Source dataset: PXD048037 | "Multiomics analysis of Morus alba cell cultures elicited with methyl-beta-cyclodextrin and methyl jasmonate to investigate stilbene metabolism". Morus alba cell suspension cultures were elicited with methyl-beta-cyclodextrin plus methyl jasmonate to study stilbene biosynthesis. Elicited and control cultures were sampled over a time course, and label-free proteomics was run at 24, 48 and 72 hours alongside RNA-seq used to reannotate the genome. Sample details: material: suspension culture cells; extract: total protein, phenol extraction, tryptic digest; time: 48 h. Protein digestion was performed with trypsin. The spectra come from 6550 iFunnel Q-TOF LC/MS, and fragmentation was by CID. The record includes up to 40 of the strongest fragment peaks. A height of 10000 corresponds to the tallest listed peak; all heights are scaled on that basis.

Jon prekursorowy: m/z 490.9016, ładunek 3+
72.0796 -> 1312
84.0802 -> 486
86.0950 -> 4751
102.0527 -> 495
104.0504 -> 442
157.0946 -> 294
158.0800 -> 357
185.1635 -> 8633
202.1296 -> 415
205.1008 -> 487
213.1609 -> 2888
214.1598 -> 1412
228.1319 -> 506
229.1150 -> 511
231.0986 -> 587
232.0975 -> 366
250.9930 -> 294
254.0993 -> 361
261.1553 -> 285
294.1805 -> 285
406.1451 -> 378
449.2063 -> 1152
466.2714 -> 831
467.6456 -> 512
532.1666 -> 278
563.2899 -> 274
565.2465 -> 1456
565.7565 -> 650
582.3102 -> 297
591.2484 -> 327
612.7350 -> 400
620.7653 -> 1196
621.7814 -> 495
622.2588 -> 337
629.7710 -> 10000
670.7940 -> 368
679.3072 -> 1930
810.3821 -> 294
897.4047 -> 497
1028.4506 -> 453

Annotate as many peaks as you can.
y(3)+ +YRK at 466.2714, y(6)+ +NDD at 810.3821, y(7)+ +S at 897.4047, y(7)++ at 449.2063, y(8)+ +M at 1028.4506, y(9)++ +T at 565.2465, y(10)++ +E at 629.7710, y(11)++ +V at 679.3072, b(2)+ +LV at 213.1609, y(4)-H2O+ at 563.2899, y(10)-H2O++ at 620.7653, y(11)-NH3++ at 670.7940, a(2)+ at 185.1635, int(ET) at 231.0986, imm(V) at 72.0796, imm(K-NH3) at 84.0802, imm(L/I) at 86.0950, imm(M) at 104.0504

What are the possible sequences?
LVETMSNDDYRK, secure, 99%